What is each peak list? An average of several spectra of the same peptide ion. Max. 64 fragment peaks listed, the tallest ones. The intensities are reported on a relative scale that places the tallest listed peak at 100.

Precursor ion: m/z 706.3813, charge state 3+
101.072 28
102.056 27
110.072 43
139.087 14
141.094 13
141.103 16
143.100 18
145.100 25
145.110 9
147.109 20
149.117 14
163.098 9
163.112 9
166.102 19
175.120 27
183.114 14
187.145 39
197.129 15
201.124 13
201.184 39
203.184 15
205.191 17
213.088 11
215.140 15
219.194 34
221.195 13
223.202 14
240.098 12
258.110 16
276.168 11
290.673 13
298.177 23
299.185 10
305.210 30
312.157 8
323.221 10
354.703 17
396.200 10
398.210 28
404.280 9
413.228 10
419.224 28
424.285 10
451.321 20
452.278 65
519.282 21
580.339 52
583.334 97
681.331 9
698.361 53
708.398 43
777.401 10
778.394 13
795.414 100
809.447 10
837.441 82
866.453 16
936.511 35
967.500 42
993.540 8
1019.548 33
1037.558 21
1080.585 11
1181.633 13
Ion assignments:
175.120,y1
276.168,y2
413.228,y3
583.334,y5
698.361,y6
795.414,y7
398.210,y7++
866.453,y8
967.500,y9
1080.585,y10
1181.633,y11
452.278,b1
580.339,b2
708.398,b3
837.441,b4
936.511,b5
1037.558,b6
396.200,y3-NH3
681.331,y6-NH3
777.401,y7-H2O
778.394,y7-NH3
1019.548,b6-H2O
424.285,a1
809.447,a4
183.114,int VT-H2O
187.145,int TI-CO
197.129,int TI-H2O
201.124,int VT
213.088,int PN[+0.9840]
215.140,int TI
240.098,int QE-H2O
258.110,int QE
101.072,imm. Q
102.056,imm. E
110.072,imm. H
305.210,whole tag
Possible sequences: {"[+304.2054]-FQQEVTITAPN[+0.9840]GLHTR": 0.99}
Chemical formula: C86[13C]7H149N26[15N]O29
Matched intensity: 70%
Source protein: Phosphocarrier protein HPr (ptsH, P0AA04)
Position in protein: 2-17
Species: Escherichia coli
Order taken from the database: G12-L13

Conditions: The biological source of the sample is Escherichia coli. Fragmentation method: HCD.